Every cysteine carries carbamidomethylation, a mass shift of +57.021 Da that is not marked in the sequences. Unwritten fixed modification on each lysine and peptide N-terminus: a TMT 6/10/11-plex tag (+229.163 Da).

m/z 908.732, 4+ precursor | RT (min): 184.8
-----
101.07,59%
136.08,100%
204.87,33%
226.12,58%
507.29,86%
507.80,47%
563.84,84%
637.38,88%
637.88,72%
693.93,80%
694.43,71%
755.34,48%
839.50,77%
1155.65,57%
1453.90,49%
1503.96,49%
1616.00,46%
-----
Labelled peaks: y9+ at 1155.65, y12+ +NAI at 1453.90, b7++ at 507.29, b8++ +L at 563.84, b9++ +F at 637.38, b10++ +L at 693.93, b12++ +YQ at 839.50, b25++ at 1616.00, immonium Y at 136.08
Candidates: {"GRDNIIDLFLYQPQYLNAIQTMCPHILR": "90%"}
Elemental formula: C161[13C]4H260N43[15N]O44S2; Monoisotopic mass: 3630.9006 Da; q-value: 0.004; From protein: Eukaryotic translation initiation factor 3 subunit E (Eif3e, P60229); Protein positions: 228-255; Taxon: Mus musculus

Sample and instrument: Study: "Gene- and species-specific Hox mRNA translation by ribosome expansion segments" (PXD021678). The sample derives from Mus musculus. Conditions of this sample: strain: FVB; material: embryo lysate; time: embryonic day 11.5; extract: 4xS1m aptamer RNA pulldown, RNase A eluate. For digestion, trypsin was used. Note that the data were acquired on LTQ Orbitrap Elite with HCD fragmentation. Low-resolution MS/MS; allow 0.5 m/z on fragment masses.